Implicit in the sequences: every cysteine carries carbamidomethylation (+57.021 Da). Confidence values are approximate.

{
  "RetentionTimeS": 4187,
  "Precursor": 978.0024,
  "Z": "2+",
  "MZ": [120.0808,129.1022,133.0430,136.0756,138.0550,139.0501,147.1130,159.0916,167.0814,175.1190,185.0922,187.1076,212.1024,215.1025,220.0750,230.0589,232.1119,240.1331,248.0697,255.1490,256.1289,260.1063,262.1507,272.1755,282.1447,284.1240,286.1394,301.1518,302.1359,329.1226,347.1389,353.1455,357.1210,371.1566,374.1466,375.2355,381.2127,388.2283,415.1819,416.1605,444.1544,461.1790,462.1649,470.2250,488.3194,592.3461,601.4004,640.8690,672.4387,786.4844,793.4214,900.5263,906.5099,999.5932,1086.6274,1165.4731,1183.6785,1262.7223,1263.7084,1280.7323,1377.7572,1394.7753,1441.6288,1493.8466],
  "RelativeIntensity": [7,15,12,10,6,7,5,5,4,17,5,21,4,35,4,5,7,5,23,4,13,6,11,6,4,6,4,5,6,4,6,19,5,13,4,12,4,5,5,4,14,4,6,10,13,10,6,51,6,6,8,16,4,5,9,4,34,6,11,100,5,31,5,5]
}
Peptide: DVSCVNPPSVNNAIIISR, high, 99%
Monoisotopic mass: 1953.9942 Da
Precursor mass error: -2.0 ppm
Intensity explained: 76%
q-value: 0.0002
Identified fragments: 175.1190 y1, 262.1507 y2, 375.2355 y3, 488.3194 y4, 601.4004 y5, 672.4387 y6, 786.4844 y7, 900.5263 y8, 999.5932 y9, 1086.6274 y10, 1183.6785 y11, 592.3461 y11 2+, 1280.7323 y12, 640.8690 y12 2+, 1394.7753 y13, 1493.8466 y14, 215.1025 b2, 302.1359 b3, 462.1649 b4, 1262.7223 y12-H2O, 1263.7084 y12-NH3, 1377.7572 y13-NH3, 284.1240 b3-H2O, 444.1544 b4-H2O, 187.1076 a2, 167.0814 internal PS-H2O, 185.0922 internal PS, 212.1024 internal NP, 220.0750 internal SC-CO, 230.0589 internal SC-H2O, 232.1119 internal CV-CO, 248.0697 internal SC, 260.1063 internal CV, 282.1447 internal PPS, 301.1518 internal SVN, 347.1389 internal VSC, 374.1466 internal CVN, 381.2127 internal PPSV, 461.1790 internal SCVN, 133.0430 imm(C(cam))

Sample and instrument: Digestion of the proteins employed trypsin. The data come from Q Exactive.